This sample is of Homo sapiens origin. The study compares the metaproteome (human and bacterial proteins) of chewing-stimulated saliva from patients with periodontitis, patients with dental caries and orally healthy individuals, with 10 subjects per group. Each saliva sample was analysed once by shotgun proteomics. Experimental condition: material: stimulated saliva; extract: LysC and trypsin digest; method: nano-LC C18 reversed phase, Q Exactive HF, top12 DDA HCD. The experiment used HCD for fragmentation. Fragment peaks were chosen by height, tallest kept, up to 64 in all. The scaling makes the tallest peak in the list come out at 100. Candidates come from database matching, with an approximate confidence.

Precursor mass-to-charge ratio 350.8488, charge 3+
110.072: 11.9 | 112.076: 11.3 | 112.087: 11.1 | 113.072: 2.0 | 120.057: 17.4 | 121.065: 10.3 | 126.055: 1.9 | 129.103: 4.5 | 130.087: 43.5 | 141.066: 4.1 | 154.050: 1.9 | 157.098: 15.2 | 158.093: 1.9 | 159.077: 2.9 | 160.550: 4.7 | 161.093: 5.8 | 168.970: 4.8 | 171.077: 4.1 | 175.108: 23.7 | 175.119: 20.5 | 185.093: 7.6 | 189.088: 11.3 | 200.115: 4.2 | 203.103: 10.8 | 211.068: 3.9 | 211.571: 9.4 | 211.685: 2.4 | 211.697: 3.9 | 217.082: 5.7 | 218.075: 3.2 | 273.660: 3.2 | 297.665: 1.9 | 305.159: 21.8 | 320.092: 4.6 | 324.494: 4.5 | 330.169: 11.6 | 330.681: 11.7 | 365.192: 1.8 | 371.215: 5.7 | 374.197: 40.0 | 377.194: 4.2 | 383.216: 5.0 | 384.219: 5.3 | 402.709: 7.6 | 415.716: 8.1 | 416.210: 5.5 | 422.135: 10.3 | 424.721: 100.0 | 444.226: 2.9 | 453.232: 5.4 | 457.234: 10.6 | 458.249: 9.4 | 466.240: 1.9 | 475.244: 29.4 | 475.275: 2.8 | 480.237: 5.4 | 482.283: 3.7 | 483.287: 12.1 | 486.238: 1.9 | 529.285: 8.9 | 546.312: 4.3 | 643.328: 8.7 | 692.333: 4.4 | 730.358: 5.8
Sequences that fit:
#1 TTTSNASGRR (prob. 99%)
Modified residues: none
Bond coverage: 7 of 9
Protein match: Keratin, type I cytoskeletal 13 (KRT13, P13646)
Protein's organism: Homo sapiens
Neutral mass: 1049.525 Da
Fragment annotation: 424.721 y8²⁺; 374.197 y7²⁺; 475.244 y9²⁺; 175.108 a2; 175.119 y1; 330.681 y6²⁺; 189.088 TS internal; 112.087 imm. R-NH3; 203.103 b2; 458.249 y4-NH3; 529.285 y5-NH3; 643.328 y6-NH3; 415.716 y8-H2O²⁺; 185.093 b2-H2O; 730.358 y7-NH3; 161.093 TS-CO internal; 371.215 y3-NH3; 416.210 y8-NH3²⁺; 546.312 y5; 141.066 AS-H2O internal; 171.077 TS-H2O internal; 273.660 y5²⁺; 159.077 AS internal; 475.275 y4; 466.240 y9-H2O²⁺; 158.093 y1-NH3; 365.192 y7-H2O²⁺